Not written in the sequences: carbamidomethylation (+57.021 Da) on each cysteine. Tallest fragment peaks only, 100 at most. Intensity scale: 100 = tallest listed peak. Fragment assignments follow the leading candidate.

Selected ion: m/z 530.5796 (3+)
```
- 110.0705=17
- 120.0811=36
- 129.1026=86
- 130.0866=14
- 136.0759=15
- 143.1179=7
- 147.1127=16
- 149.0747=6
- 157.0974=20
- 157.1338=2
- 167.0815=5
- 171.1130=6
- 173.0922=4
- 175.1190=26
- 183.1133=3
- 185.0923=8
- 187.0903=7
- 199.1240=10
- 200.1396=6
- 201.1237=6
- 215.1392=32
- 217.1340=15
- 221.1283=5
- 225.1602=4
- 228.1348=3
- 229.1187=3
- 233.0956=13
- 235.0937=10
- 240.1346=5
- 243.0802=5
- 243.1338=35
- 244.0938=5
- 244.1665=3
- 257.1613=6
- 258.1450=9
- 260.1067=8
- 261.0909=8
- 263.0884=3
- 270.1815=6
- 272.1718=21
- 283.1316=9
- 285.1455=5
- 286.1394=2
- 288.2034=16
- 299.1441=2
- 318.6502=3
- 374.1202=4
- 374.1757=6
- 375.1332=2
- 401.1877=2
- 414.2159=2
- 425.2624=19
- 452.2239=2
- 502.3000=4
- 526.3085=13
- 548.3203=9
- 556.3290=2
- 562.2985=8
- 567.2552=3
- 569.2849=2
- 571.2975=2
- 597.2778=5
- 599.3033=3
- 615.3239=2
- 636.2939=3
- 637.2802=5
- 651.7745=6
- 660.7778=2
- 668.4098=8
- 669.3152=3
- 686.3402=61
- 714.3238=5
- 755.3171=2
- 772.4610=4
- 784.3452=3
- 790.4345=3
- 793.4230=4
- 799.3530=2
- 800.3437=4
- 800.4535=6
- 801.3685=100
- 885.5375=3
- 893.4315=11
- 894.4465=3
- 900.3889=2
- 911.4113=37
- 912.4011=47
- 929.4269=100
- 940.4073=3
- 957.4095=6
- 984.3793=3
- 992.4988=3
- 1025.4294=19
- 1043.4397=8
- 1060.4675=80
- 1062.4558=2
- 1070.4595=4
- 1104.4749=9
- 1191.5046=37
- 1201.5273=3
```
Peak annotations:
- y1 +R, 175.12
- y2 +I, 288.20
- y3 +H, 425.26
- y4 +T, 526.31
- y5 +C, 686.34
- y6 +D, 801.37
- y6++, 401.19
- y7 +Q, 929.43
- y8 +M, 1060.47
- y9 +M, 1191.50
- y10++ +E, 660.78
- b2 +GV, 157.10
- b3 +L, 270.18
- b11++, 651.77
- y5-NH3, 669.32
- y6-NH3, 784.35
- y7-H2O, 911.41
- y7-NH3, 912.40
- y8-NH3, 1043.44
- a2, 129.10
- int(LE-CO), 215.14
- int(EM-CO), 233.10
- int(MM-CO), 235.09
- int(EM-H2O), 243.08
- int(LE), 243.13
- int(QD), 244.09
- int(MQ), 260.11
- int(EM), 261.09
- int(MM), 263.09
- int(LEM), 374.18
- int(MQD), 375.13
- immonium H, 110.07
Proposed sequence: GVLEMMQDCTHIR (prob. 99%)
Calculated mass: 1588.7160 Da | Error: +0.6 ppm | Bonds covered: 11 of 12 | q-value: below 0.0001 | Protein: DUF1858 domain-containing protein (FUT82_08660, A0A0B7GPE6) | Location: 387-399 | Order taken from the database: G1-V2

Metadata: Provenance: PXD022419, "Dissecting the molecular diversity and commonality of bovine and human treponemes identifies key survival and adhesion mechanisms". Recorded for this sample: organism: Treponema phagedenis; material: cell pellet. The sample was digested using trypsin. What were the spectra measured on? Q Exactive.